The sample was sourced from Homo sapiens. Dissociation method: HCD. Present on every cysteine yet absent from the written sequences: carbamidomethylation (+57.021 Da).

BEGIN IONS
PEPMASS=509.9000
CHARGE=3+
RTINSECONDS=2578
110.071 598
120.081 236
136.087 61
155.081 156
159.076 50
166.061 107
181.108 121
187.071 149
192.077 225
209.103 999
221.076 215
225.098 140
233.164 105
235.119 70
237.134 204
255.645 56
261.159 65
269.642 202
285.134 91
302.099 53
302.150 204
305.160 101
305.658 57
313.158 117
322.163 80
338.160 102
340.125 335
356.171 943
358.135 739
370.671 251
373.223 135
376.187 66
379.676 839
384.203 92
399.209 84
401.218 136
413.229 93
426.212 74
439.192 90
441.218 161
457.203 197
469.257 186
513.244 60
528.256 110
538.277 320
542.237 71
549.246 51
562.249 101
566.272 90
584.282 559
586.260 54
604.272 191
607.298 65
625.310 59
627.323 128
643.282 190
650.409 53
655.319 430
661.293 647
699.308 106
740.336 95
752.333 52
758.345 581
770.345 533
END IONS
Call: AHFLDADPGFVHSD
Confidence in the match: 99%
Mods: none | Elemental formula: C69H94N18O22 | Precursor mass error: -0.5 ppm | Explained intensity: 84% | Backbone bonds with an ion: 11 of 13 | From protein: Platelet-activating factor acetylhydrolase IB subunit alpha1 (PAFAH1B3, Q15102) | Position in protein: 169-182 | Measured neutral mass: 1526.678 Da | Residues the ladder does not order: A1-H2, S13-D14
Peak identities:
221.08: y2
358.14: y3
457.20: y4
604.27: y5
661.29: y6
758.35: y7
379.68: y7(2+)
209.10: b2
356.17: b3
469.26: b4
584.28: b5
655.32: b6
770.35: b7
340.13: y3-H2O
439.19: y4-H2O
586.26: y5-H2O
643.28: y6-H2O
740.34: y7-H2O
370.67: y7-H2O(2+)
338.16: b3-H2O
566.27: b5-H2O
752.33: b7-H2O
181.11: a2
627.32: a6
155.08: PG internal
159.08: DA-CO internal
187.07: DA internal
225.10: HS internal
233.16: FL-CO internal
237.13: VH internal
261.16: FL internal
285.13: HF internal
302.10: DAD internal
302.15: PGF internal
376.19: FLD internal
384.20: FVH internal
401.22: PGFV internal
513.24: HFLD internal
538.28: PGFVH internal
625.31: PGFVHS internal
110.07: imm H
120.08: imm F